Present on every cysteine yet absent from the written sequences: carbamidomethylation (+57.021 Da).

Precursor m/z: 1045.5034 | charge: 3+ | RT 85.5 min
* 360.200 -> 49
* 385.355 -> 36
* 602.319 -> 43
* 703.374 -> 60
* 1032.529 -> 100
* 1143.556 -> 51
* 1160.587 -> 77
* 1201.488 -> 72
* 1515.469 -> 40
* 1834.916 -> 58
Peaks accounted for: 360.200 (y(3) +GQR); 602.319 (y(5) +EI); 703.374 (y(6) +T); 1032.529 (y(9) +TDI); 1160.587 (y(10) +Q); 1834.916 (y(16)); 1201.488 (b(11)); 1143.556 (y(10)-NH3)
Best candidate: EDDRAEEIAGDVFGLEDIQTDITEIGQR
Est. probability: 90%
PTMs: none
Molecular formula: C131H208N36O53
Calculated monoisotopic mass: 3133.4687 Da
Share of listed intensity explained: 87%
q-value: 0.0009
Protein match: Nuclear pore protein (ASPBRDRAFT_35918, A0A1L9UYV9)
Location: 587-614
Organism: Aspergillus brasiliensis
Measured neutral mass: 3133.488 Da
Residues whose order the peaks leave open: E1-D11, F13-I18, T20-I22, E24-I25, G26-R28

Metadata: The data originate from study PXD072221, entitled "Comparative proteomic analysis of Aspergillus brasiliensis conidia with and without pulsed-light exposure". Sample: Aspergillus brasiliensis CBS 101740. Sample details: strain: CBS 101740; material: conidia; treatment: untreated control; dose: 0 J/cm2. Digestion protease: trypsin. Acquisition was done on Q Exactive HF.